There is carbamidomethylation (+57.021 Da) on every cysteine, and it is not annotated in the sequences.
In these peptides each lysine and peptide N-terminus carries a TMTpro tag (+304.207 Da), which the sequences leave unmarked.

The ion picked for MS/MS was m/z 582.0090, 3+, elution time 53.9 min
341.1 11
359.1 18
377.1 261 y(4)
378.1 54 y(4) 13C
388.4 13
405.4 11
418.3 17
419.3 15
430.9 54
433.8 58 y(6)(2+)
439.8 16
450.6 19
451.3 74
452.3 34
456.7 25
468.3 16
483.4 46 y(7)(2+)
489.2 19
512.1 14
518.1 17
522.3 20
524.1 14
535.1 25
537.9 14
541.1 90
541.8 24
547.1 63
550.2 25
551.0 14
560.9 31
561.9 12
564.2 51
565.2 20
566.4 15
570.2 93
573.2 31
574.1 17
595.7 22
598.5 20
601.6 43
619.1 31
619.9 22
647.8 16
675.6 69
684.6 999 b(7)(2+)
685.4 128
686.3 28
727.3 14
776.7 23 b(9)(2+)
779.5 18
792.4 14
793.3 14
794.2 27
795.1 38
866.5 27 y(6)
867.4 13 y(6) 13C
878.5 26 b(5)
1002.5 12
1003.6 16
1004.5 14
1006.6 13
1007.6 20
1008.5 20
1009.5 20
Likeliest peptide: LYPTVGKPSSS
Match confidence: 0.98
Modifications: only the fixed ones
Calculated mass: 1743.0064 Da
Bond coverage: 4 of 10
Source protein: Mitochondrial fission process protein 1 (MTFP1, Q9UDX5)
Protein's organism: Homo sapiens
Residues the ladder does not order: L1-T4, G6-K7, P8-S9

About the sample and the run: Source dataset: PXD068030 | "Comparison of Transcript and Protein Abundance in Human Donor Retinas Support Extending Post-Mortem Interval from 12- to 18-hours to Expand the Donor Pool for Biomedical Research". The sample under study is from Homo sapiens. The protease used was trypsin. How were the spectra acquired? On Orbitrap Eclipse, using CID. Fragment m/z values are accurate only to about 0.5.